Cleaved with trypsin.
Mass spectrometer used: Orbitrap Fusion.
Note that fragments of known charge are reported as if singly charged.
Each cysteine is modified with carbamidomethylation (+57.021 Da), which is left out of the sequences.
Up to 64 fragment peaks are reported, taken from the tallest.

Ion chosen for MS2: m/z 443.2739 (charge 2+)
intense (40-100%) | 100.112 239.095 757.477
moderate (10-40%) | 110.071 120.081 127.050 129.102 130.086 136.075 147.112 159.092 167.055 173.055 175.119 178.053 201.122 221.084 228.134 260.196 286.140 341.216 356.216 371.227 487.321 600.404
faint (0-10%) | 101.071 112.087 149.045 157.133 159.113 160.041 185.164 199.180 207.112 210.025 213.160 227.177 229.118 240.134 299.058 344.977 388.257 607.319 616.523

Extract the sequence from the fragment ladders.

For the precursor at m/z 443.2739 in charge state 2+, the neutral mass is 884.533 Da.

y ions: C-terminus first, starting mass water plus a proton (19.018):
y1 147.112: +128.094 = K
y2 260.196: +113.084 = L/I
y3 388.257: +128.061 = Q
y4 487.321: +99.064 = V
y5 600.404: +113.083 = L/I
Final y -> MH+: 285.14 = a mass that would fit E + R, or V + W

Beginning at a proton (1.007), read the b ions from the N-terminus:
b2 173.055: +172.048 = a mass that would fit D + G
b3 286.140: +113.085 = L/I

Reading, N- to C-terminus: [172.048]LLVQLK (unresolved stretches are given as masses). L is written for L/I.

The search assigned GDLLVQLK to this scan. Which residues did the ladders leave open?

The gap of 172.048 is GD, calculated 172.048.
Peptide mass: 884.533 Da (calculated).

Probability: 0.99
Fragment matches:
y4: 487.321
y5: 600.404
int(LVQ): 341.216
y1-H2O: 129.102
b3: 286.140
y1: 147.112
y2: 260.196
b2: 173.055
y1-NH3: 130.086
y3-NH3: 371.227
immonium Q: 101.071
y3: 388.257